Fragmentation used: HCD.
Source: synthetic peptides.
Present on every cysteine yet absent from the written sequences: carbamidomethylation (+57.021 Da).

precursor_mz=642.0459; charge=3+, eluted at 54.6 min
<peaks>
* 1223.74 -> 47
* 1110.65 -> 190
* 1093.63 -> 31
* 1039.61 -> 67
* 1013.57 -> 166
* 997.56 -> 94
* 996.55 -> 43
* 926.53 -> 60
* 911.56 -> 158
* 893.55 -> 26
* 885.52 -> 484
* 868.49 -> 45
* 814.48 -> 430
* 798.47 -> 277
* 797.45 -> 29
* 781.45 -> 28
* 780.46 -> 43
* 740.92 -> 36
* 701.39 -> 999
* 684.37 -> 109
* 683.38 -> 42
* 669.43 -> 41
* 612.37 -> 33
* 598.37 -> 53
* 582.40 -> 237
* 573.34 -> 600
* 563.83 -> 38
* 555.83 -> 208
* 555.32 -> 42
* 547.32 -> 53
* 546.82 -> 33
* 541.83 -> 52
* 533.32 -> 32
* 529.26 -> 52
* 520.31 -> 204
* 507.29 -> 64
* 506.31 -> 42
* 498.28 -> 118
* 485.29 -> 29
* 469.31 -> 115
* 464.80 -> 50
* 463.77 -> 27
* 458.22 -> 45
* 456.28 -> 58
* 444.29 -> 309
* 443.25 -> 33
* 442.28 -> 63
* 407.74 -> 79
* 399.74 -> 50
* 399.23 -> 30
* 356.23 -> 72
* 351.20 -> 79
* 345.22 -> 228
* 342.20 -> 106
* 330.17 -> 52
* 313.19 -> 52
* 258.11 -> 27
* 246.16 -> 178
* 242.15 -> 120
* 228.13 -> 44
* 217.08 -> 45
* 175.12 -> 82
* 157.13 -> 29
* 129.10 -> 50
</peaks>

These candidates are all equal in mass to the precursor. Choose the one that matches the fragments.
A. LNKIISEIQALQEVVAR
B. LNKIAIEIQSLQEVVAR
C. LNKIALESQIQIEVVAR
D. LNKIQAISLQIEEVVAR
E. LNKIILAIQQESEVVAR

Option A. b and y ion matches: 29 for A, 17 for B, 14 for C, 9 for D and 10 for E.

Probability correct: 99%
Assignments: 175.12 [y1], 246.16 [y2], 345.22 [y3], 444.29 [y4], 573.34 [y5], 701.39 [y6], 351.20 [y6 2+], 814.48 [y7], 407.74 [y7 2+], 885.52 [y8], 1013.57 [y9], 507.29 [y9 2+], 563.83 [y10 2+], 228.13 [b2], 356.23 [b3], 469.31 [b4], 582.40 [b5], 669.43 [b6], 798.47 [b7], 399.74 [b7 2+], 911.56 [b8], 456.28 [b8 2+], 1039.61 [b9], 520.31 [b9 2+], 1110.65 [b10], 555.83 [b10 2+], 1223.74 [b11], 612.37 [b11 2+], 740.92 [b13 2+], 555.32 [y5-H2O], 683.38 [y6-H2O], 684.37 [y6-NH3], 342.20 [y6-H2O 2+], 797.45 [y7-NH3], 399.23 [y7-NH3 2+], 868.49 [y8-NH3], 996.55 [y9-NH3], 498.28 [y9-H2O 2+], 780.46 [b7-H2O], 781.45 [b7-NH3], 893.55 [b8-H2O], 1093.63 [b10-NH3], 546.82 [b10-H2O 2+], 547.32 [b10-NH3 2+], 217.08 [internal SE], 242.15 [internal IQ], 258.11 [internal QE], 313.19 [internal IQA], 330.17 [internal ISE], 443.25 [internal IISE], 458.22 [internal SEIQ]